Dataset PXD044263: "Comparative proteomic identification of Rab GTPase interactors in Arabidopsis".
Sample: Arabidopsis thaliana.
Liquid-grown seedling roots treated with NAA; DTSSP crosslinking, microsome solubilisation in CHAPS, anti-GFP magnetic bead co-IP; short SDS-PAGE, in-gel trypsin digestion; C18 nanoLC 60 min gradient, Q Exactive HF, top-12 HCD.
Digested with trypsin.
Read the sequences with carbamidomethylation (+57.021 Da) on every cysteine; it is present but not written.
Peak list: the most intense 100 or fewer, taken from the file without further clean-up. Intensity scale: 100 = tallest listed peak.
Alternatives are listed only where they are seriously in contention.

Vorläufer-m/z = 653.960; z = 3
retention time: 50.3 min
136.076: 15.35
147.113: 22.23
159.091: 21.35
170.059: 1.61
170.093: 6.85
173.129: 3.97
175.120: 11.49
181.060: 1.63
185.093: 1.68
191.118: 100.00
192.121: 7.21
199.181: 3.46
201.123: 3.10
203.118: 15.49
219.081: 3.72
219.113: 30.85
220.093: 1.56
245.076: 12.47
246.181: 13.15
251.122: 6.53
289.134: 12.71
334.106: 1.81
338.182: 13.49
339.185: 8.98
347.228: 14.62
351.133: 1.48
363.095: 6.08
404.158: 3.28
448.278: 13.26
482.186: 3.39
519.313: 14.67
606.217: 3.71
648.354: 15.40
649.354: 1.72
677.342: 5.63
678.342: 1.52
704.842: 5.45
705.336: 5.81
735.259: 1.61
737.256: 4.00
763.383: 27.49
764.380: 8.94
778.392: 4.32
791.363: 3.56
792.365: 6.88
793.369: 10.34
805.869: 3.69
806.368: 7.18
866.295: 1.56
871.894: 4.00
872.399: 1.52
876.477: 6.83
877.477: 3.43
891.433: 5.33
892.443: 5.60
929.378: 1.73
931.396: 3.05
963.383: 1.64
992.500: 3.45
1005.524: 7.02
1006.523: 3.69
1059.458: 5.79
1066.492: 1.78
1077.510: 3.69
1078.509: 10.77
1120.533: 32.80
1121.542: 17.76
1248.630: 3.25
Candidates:
1) AFMSDCKDELDEATTVK, 99%
Intensity explained: 65%
Bond coverage: 14 of 16
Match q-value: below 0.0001
Neutral mass: 1958.858 Da
Marked peaks: 147.113 = y1; 173.129 = int(TV-CO); 191.118 = a2; 192.121 = a2 isotope; 201.123 = int(TV); 219.081 = int(MS); 219.113 = b2; 245.076 = int(DE); 246.181 = y2; 289.134 = int(CK); 334.106 = int(MSD); 347.228 = y3; 363.095 = int(SDC); 404.158 = int(DCK); 448.278 = y4; 519.313 = y5; 648.354 = y6; 649.354 = y6 isotope; 704.842 = y12++; 763.383 = y7; 764.380 = y7 isotope; 805.869 = y14++; 876.477 = y8; 877.477 = y8 isotope; 1005.524 = y9; 1006.523 = y9 isotope; 1120.533 = y10; 1121.542 = y10 isotope; 1248.630 = y11